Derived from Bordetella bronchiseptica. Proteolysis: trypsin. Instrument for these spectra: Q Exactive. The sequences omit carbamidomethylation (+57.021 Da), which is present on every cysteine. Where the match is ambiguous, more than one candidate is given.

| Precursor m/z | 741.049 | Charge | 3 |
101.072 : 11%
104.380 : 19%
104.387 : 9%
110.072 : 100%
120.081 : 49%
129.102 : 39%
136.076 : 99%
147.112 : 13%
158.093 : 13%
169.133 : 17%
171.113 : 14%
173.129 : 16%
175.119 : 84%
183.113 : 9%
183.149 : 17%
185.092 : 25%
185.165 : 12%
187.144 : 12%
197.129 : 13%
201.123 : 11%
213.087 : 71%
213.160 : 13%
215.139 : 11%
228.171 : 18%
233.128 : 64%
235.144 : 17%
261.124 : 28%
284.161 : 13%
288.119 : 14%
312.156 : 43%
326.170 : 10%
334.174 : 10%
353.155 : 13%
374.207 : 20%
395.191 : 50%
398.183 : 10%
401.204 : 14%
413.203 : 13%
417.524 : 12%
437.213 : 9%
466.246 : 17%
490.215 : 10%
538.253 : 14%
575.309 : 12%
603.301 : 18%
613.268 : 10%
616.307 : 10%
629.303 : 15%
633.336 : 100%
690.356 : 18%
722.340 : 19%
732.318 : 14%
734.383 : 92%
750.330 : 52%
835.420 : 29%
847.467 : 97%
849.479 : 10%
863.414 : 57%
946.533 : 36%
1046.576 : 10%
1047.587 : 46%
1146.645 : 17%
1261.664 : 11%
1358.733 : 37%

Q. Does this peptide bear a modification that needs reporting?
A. Negative.

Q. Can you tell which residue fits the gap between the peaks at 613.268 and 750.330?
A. Gap: 137.062 | Match: histidine (H) | Residue mass: 137.059

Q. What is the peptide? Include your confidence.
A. PYHGGTHLPDVTVITPVFDR (confident)

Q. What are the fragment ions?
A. imm(H) (110.072); imm(F) (120.081); imm(Y) (136.076); y1-NH3 (158.093); int PV-CO (169.133); int VT-CO (173.129); y1 (175.119); int VT-H2O (183.113); int PD-CO (185.092); int VI-CO (185.165); int IT-CO (187.144); int PV (197.129); int VT (201.123); int PD (213.087); int VI (213.160); int IT (215.139); a2 (233.128); b2 (261.124); int PDV (312.156); int LPD (326.170); int HGGT (353.155); b3 (398.183); int PDVT (413.203); y3 (437.213); b10(2+) (538.253); b6 (613.268); y5-NH3 (616.307); b12-H2O(2+) (629.303); y5 (633.336); a7 (722.340); b7-H2O (732.318); y6 (734.383); b7 (750.330); a8 (835.420); y7 (847.467); b8 (863.414); y8 (946.533); y9 (1047.587); y10 (1146.645); y11 (1261.664); y12 (1358.733)

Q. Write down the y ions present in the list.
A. y1, y3, y5, y6, y7, y8, y9, y10, y11 and y12.

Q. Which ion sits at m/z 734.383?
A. mz=734.383; ion=y6; description=the last 6 residues (TPVFDR), charge 1+